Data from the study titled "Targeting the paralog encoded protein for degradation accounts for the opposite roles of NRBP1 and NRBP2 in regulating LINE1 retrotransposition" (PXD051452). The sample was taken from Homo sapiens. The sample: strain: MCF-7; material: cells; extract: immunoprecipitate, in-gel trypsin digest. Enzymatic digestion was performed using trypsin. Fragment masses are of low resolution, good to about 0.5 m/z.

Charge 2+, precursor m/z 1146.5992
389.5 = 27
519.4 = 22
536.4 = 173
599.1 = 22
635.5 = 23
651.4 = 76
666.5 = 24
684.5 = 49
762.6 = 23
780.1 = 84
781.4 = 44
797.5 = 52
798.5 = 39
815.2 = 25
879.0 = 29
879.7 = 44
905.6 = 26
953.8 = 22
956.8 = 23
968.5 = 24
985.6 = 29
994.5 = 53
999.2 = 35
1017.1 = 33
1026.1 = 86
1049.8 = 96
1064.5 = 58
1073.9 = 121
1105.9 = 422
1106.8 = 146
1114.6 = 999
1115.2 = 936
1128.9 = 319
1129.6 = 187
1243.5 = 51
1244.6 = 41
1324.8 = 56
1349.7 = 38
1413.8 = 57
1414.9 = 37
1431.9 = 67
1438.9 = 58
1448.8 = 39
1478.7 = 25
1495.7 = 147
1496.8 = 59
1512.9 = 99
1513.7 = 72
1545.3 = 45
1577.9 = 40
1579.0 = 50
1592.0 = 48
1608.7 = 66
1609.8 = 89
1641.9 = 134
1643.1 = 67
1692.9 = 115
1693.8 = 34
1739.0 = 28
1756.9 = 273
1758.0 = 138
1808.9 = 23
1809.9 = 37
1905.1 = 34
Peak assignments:
1756.9  b16
536.4  y4
1495.7  y13
1758.0  b16 M+1
1641.9  b15
1073.9  b19²⁺
1512.9  b14
1049.8  y9
1026.1  y18²⁺
651.4  y5
1608.7  y14
1496.8  y13 M+1
1438.9  y12
1413.8  b13
1324.8  y11
797.5  b7
1243.5  b11
684.5  b6
1592.0  y14-NH3
1244.6  b11 M+1
1414.9  b13 M+1
1739.0  b16-H2O
1478.7  y13-NH3
968.5  b9
666.5  b6-H2O
1808.9  y16
519.4  y4-NH3
Ranking:
1. LKLEAELGNM(ox)QGLVEDFKNK | almost certain, 99%
Mods: oxidation on M10 | Chemical formula: C100H166N26O33S | Precursor error: +0.3 ppm | Share of listed intensity explained: 32% | Bonds covered: 12 of 19 | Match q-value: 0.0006 | From protein: Keratin, type II cytoskeletal 8 (KRT8, P05787) | Organism: Homo sapiens